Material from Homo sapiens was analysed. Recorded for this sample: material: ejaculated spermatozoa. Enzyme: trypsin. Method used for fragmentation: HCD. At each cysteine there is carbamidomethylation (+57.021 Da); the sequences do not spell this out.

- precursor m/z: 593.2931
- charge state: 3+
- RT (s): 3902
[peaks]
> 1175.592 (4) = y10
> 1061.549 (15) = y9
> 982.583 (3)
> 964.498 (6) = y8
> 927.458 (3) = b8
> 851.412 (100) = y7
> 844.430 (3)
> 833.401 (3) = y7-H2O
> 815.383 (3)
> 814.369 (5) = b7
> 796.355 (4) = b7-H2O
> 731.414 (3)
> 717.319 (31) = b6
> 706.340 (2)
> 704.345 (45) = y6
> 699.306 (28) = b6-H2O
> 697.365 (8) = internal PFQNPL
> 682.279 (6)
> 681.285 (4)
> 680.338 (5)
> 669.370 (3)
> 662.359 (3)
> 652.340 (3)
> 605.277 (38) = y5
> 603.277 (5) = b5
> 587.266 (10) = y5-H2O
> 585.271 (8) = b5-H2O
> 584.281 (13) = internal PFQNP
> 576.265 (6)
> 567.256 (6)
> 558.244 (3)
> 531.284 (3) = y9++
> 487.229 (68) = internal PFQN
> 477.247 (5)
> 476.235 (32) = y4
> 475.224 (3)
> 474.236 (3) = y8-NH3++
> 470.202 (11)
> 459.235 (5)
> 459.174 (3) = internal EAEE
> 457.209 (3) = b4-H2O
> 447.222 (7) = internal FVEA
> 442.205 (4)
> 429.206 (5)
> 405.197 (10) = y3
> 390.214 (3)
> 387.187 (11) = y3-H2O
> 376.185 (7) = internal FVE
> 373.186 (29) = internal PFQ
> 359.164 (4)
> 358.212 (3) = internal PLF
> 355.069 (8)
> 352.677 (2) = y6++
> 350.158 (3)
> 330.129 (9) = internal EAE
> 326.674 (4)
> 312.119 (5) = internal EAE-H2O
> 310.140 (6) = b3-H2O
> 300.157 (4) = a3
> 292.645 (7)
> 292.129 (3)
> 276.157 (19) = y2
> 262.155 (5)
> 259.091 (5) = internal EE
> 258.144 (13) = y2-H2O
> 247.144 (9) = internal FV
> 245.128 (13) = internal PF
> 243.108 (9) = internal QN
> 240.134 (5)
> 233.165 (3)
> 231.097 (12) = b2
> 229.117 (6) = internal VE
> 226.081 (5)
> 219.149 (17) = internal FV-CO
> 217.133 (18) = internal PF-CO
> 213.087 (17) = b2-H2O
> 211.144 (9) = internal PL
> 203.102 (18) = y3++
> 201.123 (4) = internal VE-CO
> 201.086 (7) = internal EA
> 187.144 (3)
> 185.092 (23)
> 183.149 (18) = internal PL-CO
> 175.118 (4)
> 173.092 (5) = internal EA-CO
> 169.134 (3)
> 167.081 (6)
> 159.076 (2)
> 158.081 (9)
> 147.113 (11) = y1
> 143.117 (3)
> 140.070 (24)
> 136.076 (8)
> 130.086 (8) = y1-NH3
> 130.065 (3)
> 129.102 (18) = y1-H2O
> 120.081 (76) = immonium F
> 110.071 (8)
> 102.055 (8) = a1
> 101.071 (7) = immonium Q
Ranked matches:
#1 ETPFQNPLFVEAEEK [secure, 99%]
Modifications: none; Chemical formula: C81H120N18O27; Monoisotopic mass: 1776.8570 Da; Measured neutral mass: 1776.857 Da; Residues the ladder does not order: E1-T2, P3-Q5